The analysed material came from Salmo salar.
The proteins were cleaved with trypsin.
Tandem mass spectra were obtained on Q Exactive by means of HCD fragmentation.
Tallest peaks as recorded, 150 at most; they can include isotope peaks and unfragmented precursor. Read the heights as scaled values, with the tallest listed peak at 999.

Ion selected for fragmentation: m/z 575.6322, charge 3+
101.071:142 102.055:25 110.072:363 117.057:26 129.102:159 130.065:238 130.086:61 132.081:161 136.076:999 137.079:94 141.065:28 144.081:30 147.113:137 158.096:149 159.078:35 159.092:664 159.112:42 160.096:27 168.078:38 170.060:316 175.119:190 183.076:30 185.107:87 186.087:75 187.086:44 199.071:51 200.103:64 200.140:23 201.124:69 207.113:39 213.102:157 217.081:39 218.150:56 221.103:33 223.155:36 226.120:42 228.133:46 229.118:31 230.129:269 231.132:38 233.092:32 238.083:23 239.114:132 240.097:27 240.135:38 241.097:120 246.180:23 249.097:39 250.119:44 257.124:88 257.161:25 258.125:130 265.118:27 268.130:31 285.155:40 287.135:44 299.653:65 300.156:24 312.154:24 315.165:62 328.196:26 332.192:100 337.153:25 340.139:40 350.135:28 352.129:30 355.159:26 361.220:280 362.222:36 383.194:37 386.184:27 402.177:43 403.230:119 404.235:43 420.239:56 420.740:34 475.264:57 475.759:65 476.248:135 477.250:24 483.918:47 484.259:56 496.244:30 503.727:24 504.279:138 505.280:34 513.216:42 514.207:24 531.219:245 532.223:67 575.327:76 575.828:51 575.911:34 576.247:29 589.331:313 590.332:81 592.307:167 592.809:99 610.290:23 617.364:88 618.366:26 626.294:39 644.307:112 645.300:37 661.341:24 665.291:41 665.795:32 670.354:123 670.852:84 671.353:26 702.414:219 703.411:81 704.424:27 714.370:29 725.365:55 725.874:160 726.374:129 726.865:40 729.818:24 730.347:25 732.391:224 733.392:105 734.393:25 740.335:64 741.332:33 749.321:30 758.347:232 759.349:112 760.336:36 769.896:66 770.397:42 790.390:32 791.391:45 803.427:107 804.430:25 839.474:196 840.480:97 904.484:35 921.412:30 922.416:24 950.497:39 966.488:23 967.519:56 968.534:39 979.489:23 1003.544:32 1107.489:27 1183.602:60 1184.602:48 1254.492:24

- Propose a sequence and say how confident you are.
  WAQGVSEQHIIDSVR (confidence 90%)

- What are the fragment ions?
  101.07 = imm(Q); 102.06 = imm(E); 110.07 = imm(H); 159.09 = imm(W); 160.10 = imm(W) 13C; 175.12 = y1; 230.13 = a2; 231.13 = a2 13C; 257.12 = AQG internal; 257.16 = y2-NH3; 258.13 = b2; 285.16 = QGV internal; 361.22 = y3; 362.22 = y3 13C; 386.18 = b3; 420.24 = y7++; 420.74 = y7++ 13C; 475.26 = y8-H2O++; 475.76 = y8-NH3++; 476.25 = y4; 477.25 = y4 13C; 503.73 = b9-NH3++; 589.33 = y5; 590.33 = y5 13C; 592.31 = y10++; 592.81 = y10++ 13C; 661.34 = y12-H2O++; 670.35 = y12++; 670.85 = y12++ 13C; 671.35 = y12++ 13C2; 702.41 = y6; 703.41 = y6 13C; 725.37 = y13-H2O++; 725.87 = y13-NH3++; 726.37 = y13-NH3++ 13C; 740.34 = b7-H2O; 741.33 = b7-H2O 13C; 758.35 = b7; 759.35 = b7 13C; 769.90 = y14++; 770.40 = y14++ 13C; 839.47 = y7; 840.48 = y7 13C; 950.50 = y8-NH3; 967.52 = y8; 1183.60 = y10; 1184.60 = y10 13C
Likely also present: HTYEINYADLTANAK, 3+, precursor 575.28. Ions: 147.11 = y1; 218.15 = y2; 239.11 = b2; 332.19 = y3; 402.18 = b3; 403.23 = y4; 504.28 = y5; 531.22 = b4; 617.36 = y6; 644.31 = b5; 732.39 = y7; 803.43 = y8; 921.41 = b7; 966.49 = y9